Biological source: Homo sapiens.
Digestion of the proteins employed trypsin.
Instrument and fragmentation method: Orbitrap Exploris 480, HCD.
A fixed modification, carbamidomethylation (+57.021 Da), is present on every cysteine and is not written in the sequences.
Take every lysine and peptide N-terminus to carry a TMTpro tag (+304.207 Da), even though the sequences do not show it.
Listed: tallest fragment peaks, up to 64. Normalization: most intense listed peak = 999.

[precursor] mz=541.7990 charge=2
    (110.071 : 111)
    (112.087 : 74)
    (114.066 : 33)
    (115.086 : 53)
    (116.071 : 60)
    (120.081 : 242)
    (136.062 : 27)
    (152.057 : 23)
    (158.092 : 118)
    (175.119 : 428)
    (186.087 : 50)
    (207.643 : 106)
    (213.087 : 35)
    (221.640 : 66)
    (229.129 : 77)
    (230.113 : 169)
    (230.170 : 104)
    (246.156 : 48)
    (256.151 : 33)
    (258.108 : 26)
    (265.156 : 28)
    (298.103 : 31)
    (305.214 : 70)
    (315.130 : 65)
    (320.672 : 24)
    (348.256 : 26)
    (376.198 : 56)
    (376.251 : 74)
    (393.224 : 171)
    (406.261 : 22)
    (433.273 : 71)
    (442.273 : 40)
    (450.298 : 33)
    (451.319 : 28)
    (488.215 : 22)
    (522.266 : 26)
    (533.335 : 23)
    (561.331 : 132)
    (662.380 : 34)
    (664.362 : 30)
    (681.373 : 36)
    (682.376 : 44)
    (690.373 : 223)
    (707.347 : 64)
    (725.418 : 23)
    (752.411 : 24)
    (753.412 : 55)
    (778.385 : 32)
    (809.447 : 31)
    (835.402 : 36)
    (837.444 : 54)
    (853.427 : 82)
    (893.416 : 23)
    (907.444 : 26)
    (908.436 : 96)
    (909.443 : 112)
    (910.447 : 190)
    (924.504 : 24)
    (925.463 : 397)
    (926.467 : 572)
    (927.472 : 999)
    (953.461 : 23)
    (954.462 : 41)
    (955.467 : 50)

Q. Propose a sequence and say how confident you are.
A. AGQEFAR, confident, 99%

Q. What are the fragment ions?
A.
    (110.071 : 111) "?"
    (112.087 : 74) "immonium R-NH3"
    (114.066 : 33) "?"
    (115.086 : 53) "?"
    (116.071 : 60) "?"
    (120.081 : 242) "immonium F"
    (136.062 : 27) "?"
    (152.057 : 23) "?"
    (158.092 : 118) "y1-NH3"
    (175.119 : 428) "y1"
    (186.087 : 50) "?"
    (207.643 : 106) "?"
    (213.087 : 35) "?"
    (221.640 : 66) "?"
    (229.129 : 77) "y2-NH3"
    (230.113 : 169) "?"
    (230.170 : 104) "?"
    (246.156 : 48) "y2"
    (256.151 : 33) "?"
    (258.108 : 26) "?"
    (265.156 : 28) "?"
    (298.103 : 31) "?"
    (305.214 : 70) "tag ion"
    (315.130 : 65) "int GQE"
    (320.672 : 24) "?"
    (348.256 : 26) "a1"
    (376.198 : 56) "y3-NH3"
    (376.251 : 74) "b1"
    (393.224 : 171) "y3"
    (406.261 : 22) "?"
    (433.273 : 71) "b2"
    (442.273 : 40) "?"
    (450.298 : 33) "?"
    (451.319 : 28) "?"
    (488.215 : 22) "?"
    (522.266 : 26) "y4"
    (533.335 : 23) "a3"
    (561.331 : 132) "b3"
    (662.380 : 34) "a4"
    (664.362 : 30) "?"
    (681.373 : 36) "?"
    (682.376 : 44) "?"
    (690.373 : 223) "b4"
    (707.347 : 64) "y6"
    (725.418 : 23) "?"
    (752.411 : 24) "?"
    (753.412 : 55) "?"
    (778.385 : 32) "?"
    (809.447 : 31) "a5"
    (835.402 : 36) "?"
    (837.444 : 54) "b5"
    (853.427 : 82) "?"
    (893.416 : 23) "?"
    (907.444 : 26) "?"
    (908.436 : 96) "?"
    (909.443 : 112) "?"
    (910.447 : 190) "?"
    (924.504 : 24) "?"
    (925.463 : 397) "?"
    (926.467 : 572) "?"
    (927.472 : 999) "?"
    (953.461 : 23) "?"
    (954.462 : 41) "?"
    (955.467 : 50) "?"

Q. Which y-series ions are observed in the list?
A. y1, y2, y3, y4 and y6.

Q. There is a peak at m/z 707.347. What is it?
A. m/z: 707.347 | Ion: y6 | Description: the last 6 residues (GQEFAR), charge 1+

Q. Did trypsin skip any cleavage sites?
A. Count: 0.

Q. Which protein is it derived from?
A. Protein O-glucosyltransferase 2 (POGLUT2, Q6UW63), residues 438 to 444.